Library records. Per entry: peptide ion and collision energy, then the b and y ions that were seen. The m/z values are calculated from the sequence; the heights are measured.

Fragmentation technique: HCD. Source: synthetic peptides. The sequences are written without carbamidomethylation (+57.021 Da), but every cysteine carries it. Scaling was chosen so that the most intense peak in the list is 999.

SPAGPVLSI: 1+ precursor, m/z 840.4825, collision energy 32
185.092 (150) "b2"
219.134 (70) "y2"
256.129 (160) "b3"
313.151 (390) "b4"
332.218 (170) "y3"
410.203 (160) "b5"
509.272 (999) "b6"
528.339 (460) "y5"
585.361 (230) "y6"
622.356 (779) "b7"
656.398 (30) "y7"
709.388 (220) "b8"
753.451 (160) "y8"

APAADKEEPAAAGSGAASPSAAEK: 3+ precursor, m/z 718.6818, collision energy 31
147.113 (80) "y1"
169.097 (609) "b2"
240.134 (569) "b3"
276.155 (110) "y2"
301.661 (70) "y6++"
311.171 (280) "b4"
345.177 (40) "y7++"
347.193 (200) "y3"
406.693 (50) "b8++"
418.230 (130) "y4"
426.198 (150) "b5"
455.219 (250) "b9++"
488.241 (30) "y11++"
490.738 (609) "b10++"
505.262 (90) "y5"
526.256 (769) "b11++"
552.270 (20) "y13++"
554.293 (70) "b6"
561.775 (310) "b12++"
590.286 (190) "b13++"
602.314 (999) "y6"
633.802 (70) "b14++"
662.312 (110) "b15++"
671.833 (30) "y16++"
683.336 (90) "b7"
689.346 (759) "y7"
697.831 (60) "b16++"
733.350 (10) "b17++"
736.355 (10) "y17++"
760.384 (709) "y8"
812.378 (340) "b8"
825.392 (10) "b19++"
831.421 (280) "y9"
888.442 (549) "y10"
904.427 (10) "b21++"
909.431 (50) "b9"
922.437 (30) "y20++"
957.956 (20) "y21++"
975.474 (240) "y11"
980.468 (160) "b10"
993.474 (40) "y22++"
1032.496 (440) "y12"
1051.505 (200) "b11"
1103.533 (150) "y13"
1122.543 (100) "b12"
1174.570 (50) "y14"
1179.564 (50) "b13"
1245.607 (10) "y15"
1266.596 (20) "b14"
1342.660 (30) "y16"

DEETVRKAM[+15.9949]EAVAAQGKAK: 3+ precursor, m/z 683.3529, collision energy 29
147.113 (666) "y1"
218.150 (500) "y2"
245.077 (666) "b2"
403.266 (166) "y4"
531.325 (166) "y5"
602.362 (666) "y6"
638.796 (333) "b11++"
673.399 (999) "y7"
688.330 (333) "b12++"
772.468 (500) "y8"
837.970 (333) "y16++"
843.505 (166) "y9"
902.491 (333) "y17++"

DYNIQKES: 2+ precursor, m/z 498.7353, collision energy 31
106.050 (330) "y1"
235.092 (70) "y2"
279.098 (839) "b2"
359.690 (30) "y6++"
363.187 (829) "y3"
393.140 (929) "b3"
441.222 (40) "y7++"
446.214 (40) "b7++"
491.246 (619) "y4"
506.225 (250) "b4"
604.330 (470) "y5"
634.283 (60) "b5"
718.373 (999) "y6"
891.421 (250) "b7"

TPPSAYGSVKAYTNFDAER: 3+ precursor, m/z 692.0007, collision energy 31
175.119 (150) "y1"
199.108 (400) "b2"
296.160 (40) "b3"
304.162 (10) "y2"
375.199 (210) "y3"
383.193 (20) "b4"
454.230 (20) "b5"
490.226 (80) "y4"
530.277 (10) "b11++"
607.794 (90) "y10++"
611.809 (10) "b12++"
617.293 (20) "b6"
637.294 (90) "y5"
657.328 (20) "y11++"
700.844 (20) "y12++"
729.355 (90) "y13++"
751.337 (130) "y6"
810.886 (130) "y14++"
846.405 (120) "y15++"
852.385 (200) "y7"
860.415 (20) "b9"
889.921 (210) "y16++"
938.447 (999) "y17++"
986.974 (30) "y18++"
1015.448 (190) "y8"
1086.485 (240) "y9"
1214.580 (130) "y10"
1313.648 (40) "y11"
1400.680 (20) "y12"
1457.702 (50) "y13"

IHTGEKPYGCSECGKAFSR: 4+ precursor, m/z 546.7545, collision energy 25
251.150 (232) "b2"
352.198 (29) "b3"
409.219 (14) "y3"
413.205 (29) "y7++"
480.257 (58) "y4"
506.887 (101) "y13+++"
507.215 (72) "b13+++"
538.262 (43) "b5"
549.585 (29) "y14+++"
601.258 (14) "y10++"
611.607 (116) "y16+++"
629.769 (72) "y11++"
645.289 (999) "y17+++"
666.357 (14) "b6"
680.304 (14) "b12++"
690.976 (58) "y18+++"
711.300 (43) "y12++"
759.827 (145) "y13++"
760.319 (87) "b13++"

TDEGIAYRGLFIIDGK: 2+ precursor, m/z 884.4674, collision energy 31
147.113 (140) "y1"
204.134 (999) "y2"
217.082 (100) "b2"
319.161 (639) "y3"
346.124 (50) "b3"
403.146 (150) "b4"
432.245 (340) "y4"
516.230 (50) "b5"
545.329 (130) "y5"
612.306 (90) "b11++"
626.856 (30) "y11++"
683.398 (70) "y12++"
692.398 (100) "y6"
711.909 (250) "y13++"
776.430 (679) "y14++"
833.944 (30) "y15++"
906.432 (50) "b8"
1018.604 (60) "y9"
1076.537 (150) "b10"
1181.668 (120) "y10"
1223.605 (320) "b11"
1252.705 (210) "y11"
1336.690 (440) "b12"
1422.810 (90) "y13"
1449.774 (320) "b13"
1564.801 (480) "b14"
1621.822 (80) "b15"

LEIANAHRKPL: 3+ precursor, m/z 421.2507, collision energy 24
132.102 (40) "y1"
229.155 (60) "y2"
243.134 (210) "b2"
418.248 (40) "y7++"
453.767 (210) "y8++"
510.309 (999) "y9++"
513.351 (10) "y4"
565.825 (100) "b10++"
574.830 (509) "y10++"
650.410 (20) "y5"
721.447 (10) "y6"

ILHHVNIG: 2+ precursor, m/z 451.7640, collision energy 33
189.123 (50) "y2"
227.175 (30) "b2"
251.150 (20) "b4++"
300.684 (20) "b5++"
357.706 (150) "b6++"
364.234 (70) "b3"
395.222 (999) "y7++"
414.248 (20) "b7++"
501.293 (100) "b4"
539.294 (40) "y5"
600.362 (80) "b5"
676.353 (40) "y6"
714.405 (150) "b6"
789.437 (20) "y7"